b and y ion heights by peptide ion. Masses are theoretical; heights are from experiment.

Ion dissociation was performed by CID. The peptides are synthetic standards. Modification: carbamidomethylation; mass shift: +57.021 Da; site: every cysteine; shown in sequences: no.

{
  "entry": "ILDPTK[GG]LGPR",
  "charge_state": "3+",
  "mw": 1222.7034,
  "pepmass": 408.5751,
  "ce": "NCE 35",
  "mzs": [175.119, 221.642, 227.175, 272.172, 329.193, 342.202, 342.711, 391.724, 393.235, 439.255, 442.277, 448.266, 476.777, 499.275, 540.303, 555.817, 684.415, 782.441],
  "intensities": [1, 1, 15, 11, 47, 32, 8, 14, 2, 4, 100, 13, 7, 48, 7, 16, 1, 3],
  "ion": ["y1", "y4^2+", "b2", "y2", "y3", "b3", "y5^2+", "b6^2+", "y6^2+", "b4", "y4", "b7^2+", "b8^2+", "y8^2+", "b5", "y9^2+", "y5", "b6"]
}

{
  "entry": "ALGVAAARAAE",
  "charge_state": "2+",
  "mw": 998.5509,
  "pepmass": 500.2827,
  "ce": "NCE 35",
  "mzs": [148.060, 185.128, 219.098, 242.150, 290.135, 330.177, 341.218, 355.719, 391.238, 408.222, 412.255, 426.756, 446.236, 464.764, 483.293, 517.273, 554.330, 588.310, 659.347, 710.431, 758.416, 781.468, 815.437, 852.505],
  "intensities": [9, 7, 5, 8, 3, 1, 27, 2, 10, 6, 100, 90, 10, 3, 22, 23, 7, 29, 72, 11, 3, 11, 21, 49],
  "ion": ["y1", "b2", "y2", "b3", "y3", "y7^2+", "b4", "b8^2+", "b9^2+", "y9^2+", "b5", "b10^2+", "y4", "y10^2+", "b6", "y5", "b7", "y6", "y7", "b8", "y8", "b9", "y9", "b10"]
}

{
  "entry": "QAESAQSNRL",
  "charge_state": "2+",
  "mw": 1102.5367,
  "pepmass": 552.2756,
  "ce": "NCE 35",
  "mzs": [200.103, 288.203, 329.146, 402.246, 486.728, 487.215, 489.278, 615.273, 617.337, 688.374, 775.406, 904.448],
  "intensities": [13, 7, 7, 13, 53, 27, 100, 7, 60, 20, 40, 20],
  "ion": ["b2", "y2", "b3", "y3", "b9^2+", "b5", "y4", "b6", "y5", "y6", "y7", "y8"]
}

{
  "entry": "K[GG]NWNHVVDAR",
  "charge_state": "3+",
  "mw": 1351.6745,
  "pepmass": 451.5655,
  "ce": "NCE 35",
  "mzs": [175.119, 246.156, 280.164, 348.693, 357.188, 361.183, 397.688, 405.714, 460.251, 496.757, 498.754, 543.267, 554.270, 555.776, 559.320, 589.789, 657.310, 696.379, 794.369],
  "intensities": [3, 100, 1, 3, 3, 7, 34, 5, 33, 6, 18, 2, 81, 10, 15, 1, 2, 1, 4],
  "ion": ["y1", "y2", "y5^2+", "y6^2+", "b2", "y3", "b5^2+", "y7^2+", "y4", "b7^2+", "y8^2+", "b3", "b8^2+", "y9^2+", "y5", "b9^2+", "b4", "y6", "b5"]
}

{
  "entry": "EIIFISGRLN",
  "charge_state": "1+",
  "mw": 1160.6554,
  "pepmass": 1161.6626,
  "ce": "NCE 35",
  "mzs": [459.267, 503.286, 546.299, 616.370, 659.383, 703.403, 806.452, 916.525, 919.536, 1029.609, 1032.620],
  "intensities": [3, 10, 3, 7, 2, 5, 6, 100, 8, 86, 43],
  "ion": ["y4", "b4", "y5", "b5", "y6", "b6", "y7", "b8", "y8", "b9", "y9"]
}

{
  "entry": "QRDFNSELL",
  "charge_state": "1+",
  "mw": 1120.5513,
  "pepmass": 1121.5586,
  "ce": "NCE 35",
  "mzs": [400.194, 547.262, 661.305, 748.337, 877.380, 990.464, 993.500],
  "intensities": [18, 6, 16, 13, 100, 85, 22],
  "ion": ["b3", "b4", "b5", "b6", "b7", "b8", "y8"]
}

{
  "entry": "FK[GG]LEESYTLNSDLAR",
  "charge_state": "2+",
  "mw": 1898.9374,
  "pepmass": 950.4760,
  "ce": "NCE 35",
  "mzs": [359.240, 390.214, 474.267, 503.298, 556.767, 561.299, 632.340, 675.342, 699.331, 761.383, 771.360, 788.426, 848.415, 876.942, 889.474, 1011.478, 1052.537, 1112.526, 1139.569, 1225.610, 1268.612, 1339.653, 1397.654, 1426.685, 1510.738, 1541.712, 1654.796, 1725.833],
  "intensities": [14, 23, 7, 29, 1, 24, 18, 63, 1, 28, 3, 41, 20, 13, 76, 30, 49, 21, 82, 32, 66, 12, 65, 5, 100, 11, 5, 10],
  "ion": ["y3", "b2", "y4", "b3", "b8^2+", "y5", "b4", "y6", "y12^2+", "b5", "b12^2+", "y7", "b6", "y14^2+", "y8", "b7", "y9", "b8", "y10", "b9", "y11", "b10", "y12", "b11", "y13", "b12", "b13", "b14"]
}

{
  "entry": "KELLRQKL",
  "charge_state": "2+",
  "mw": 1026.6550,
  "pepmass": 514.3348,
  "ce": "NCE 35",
  "mzs": [258.145, 371.229, 384.740, 385.766, 388.255, 448.787, 450.287, 484.313, 544.357, 640.414, 657.441, 768.473, 770.525, 896.568, 899.567],
  "intensities": [5, 5, 3, 3, 2, 100, 20, 8, 8, 7, 10, 16, 30, 2, 27],
  "ion": ["b2", "b3", "b6^2+", "y6^2+", "y3", "b7^2+", "y7^2+", "b4", "y4", "b5", "y5", "b6", "y6", "b7", "y7"]
}

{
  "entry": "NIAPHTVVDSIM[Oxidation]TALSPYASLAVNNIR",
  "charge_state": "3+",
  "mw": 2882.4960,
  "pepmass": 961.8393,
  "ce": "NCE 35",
  "mzs": [288.203, 396.224, 400.243, 402.246, 474.251, 516.289, 517.767, 560.809, 574.309, 609.336, 615.357, 634.331, 647.827, 652.852, 686.394, 698.350, 709.394, 733.399, 733.869, 744.912, 790.411, 795.436, 799.478, 832.468, 833.927, 868.954, 882.453, 886.510, 925.496, 947.495, 969.012, 999.504, 1026.525, 1034.526, 1043.020, 1076.059, 1099.562, 1120.611, 1125.594, 1135.080, 1147.611, 1176.117, 1184.615, 1217.664, 1241.636, 1244.647, 1294.646, 1298.657, 1304.696, 1328.692, 1355.199, 1385.234, 1395.694, 1417.780, 1466.731, 1488.817, 1579.815, 1589.865, 1666.847, 1736.900],
  "intensities": [1, 3, 2, 4, 4, 30, 5, 6, 4, 23, 25, 5, 4, 13, 32, 4, 12, 14, 11, 6, 28, 3, 13, 12, 82, 15, 14, 35, 16, 16, 2, 9, 9, 9, 9, 9, 27, 14, 15, 34, 10, 22, 65, 100, 17, 12, 5, 15, 39, 14, 31, 4, 3, 9, 7, 3, 8, 1, 11, 1],
  "ion": ["y2", "b4", "y7^2+", "y3", "b9^2+", "y4", "b10^2+", "y10^2+", "b11^2+", "y11^2+", "y5", "b6", "b12^2+", "y12^2+", "y6", "b13^2+", "y13^2+", "b7", "b14^2+", "y14^2+", "b15^2+", "y15^2+", "y7", "b8", "b16^2+", "y16^2+", "b17^2+", "y8", "y17^2+", "b9", "y18^2+", "b19^2+", "y19^2+", "b10", "b20^2+", "y20^2+", "b21^2+", "y10", "y21^2+", "b22^2+", "b11", "y22^2+", "b23^2+", "y11", "b24^2+", "y23^2+", "b12", "b25^2+", "y12", "y25^2+", "b26^2+", "y26^2+", "b13", "y13", "b14", "y14", "b15", "y15", "b16", "y16"]
}

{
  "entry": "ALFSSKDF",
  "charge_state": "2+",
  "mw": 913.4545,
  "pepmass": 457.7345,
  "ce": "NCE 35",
  "mzs": [166.086, 185.128, 281.113, 332.197, 365.674, 409.208, 419.229, 422.216, 496.240, 506.261, 583.272, 634.356, 730.341, 749.383],
  "intensities": [4, 29, 4, 11, 32, 3, 7, 1, 10, 2, 33, 4, 100, 9],
  "ion": ["y1", "b2", "y2", "b3", "y6^2+", "y3", "b4", "y7^2+", "y4", "b5", "y5", "b6", "y6", "b7"]
}

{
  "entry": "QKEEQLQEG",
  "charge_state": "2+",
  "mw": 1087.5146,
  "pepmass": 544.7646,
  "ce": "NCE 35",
  "mzs": [205.082, 258.127, 333.140, 378.698, 386.203, 442.727, 446.225, 480.735, 507.249, 515.246, 574.283, 643.305, 703.326, 756.389, 832.368, 884.447],
  "intensities": [67, 44, 100, 19, 11, 15, 89, 41, 63, 41, 33, 33, 48, 78, 37, 41],
  "ion": ["y2", "b4^2+", "y3", "b6^2+", "b3", "b7^2+", "y4", "y8^2+", "b8^2+", "b4", "y5", "b5", "y6", "b6", "y7", "b7"]
}

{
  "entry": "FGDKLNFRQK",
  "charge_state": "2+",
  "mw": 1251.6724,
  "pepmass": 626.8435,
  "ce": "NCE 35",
  "mzs": [275.171, 320.124, 338.177, 403.238, 431.272, 448.219, 467.285, 489.761, 524.799, 553.309, 553.791, 561.303, 578.341, 675.346, 692.384, 805.468, 822.414, 933.563, 978.516, 1048.590, 1106.574],
  "intensities": [5, 6, 1, 15, 17, 17, 100, 2, 20, 9, 48, 29, 23, 20, 50, 44, 7, 6, 10, 2, 4],
  "ion": ["y2", "b3", "b6^2+", "y6^2+", "y3", "b4", "y7^2+", "b8^2+", "y8^2+", "y9^2+", "b9^2+", "b5", "y4", "b6", "y5", "y6", "b7", "y7", "b8", "y8", "b9"]
}

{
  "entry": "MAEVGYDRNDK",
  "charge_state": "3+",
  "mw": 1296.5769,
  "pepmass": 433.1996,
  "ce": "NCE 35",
  "mzs": [203.085, 266.646, 332.127, 405.691, 483.736, 532.284, 548.257, 576.243, 583.775],
  "intensities": [12, 2, 5, 1, 22, 2, 73, 3, 100],
  "ion": ["b2", "y4^2+", "b3", "y6^2+", "y8^2+", "y4", "y9^2+", "b10^2+", "y10^2+"]
}

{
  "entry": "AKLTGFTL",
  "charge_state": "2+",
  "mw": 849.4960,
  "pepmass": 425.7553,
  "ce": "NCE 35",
  "mzs": [132.102, 200.139, 233.150, 236.150, 309.684, 313.223, 360.208, 380.218, 390.237, 414.271, 437.239, 471.293, 538.287, 618.361, 651.371, 719.409, 779.466],
  "intensities": [18, 38, 68, 3, 3, 30, 15, 39, 25, 100, 21, 7, 30, 86, 75, 79, 10],
  "ion": ["y1", "b2", "y2", "b5^2+", "b6^2+", "b3", "b7^2+", "y3", "y7^2+", "b4", "y4", "b5", "y5", "b6", "y6", "b7", "y7"]
}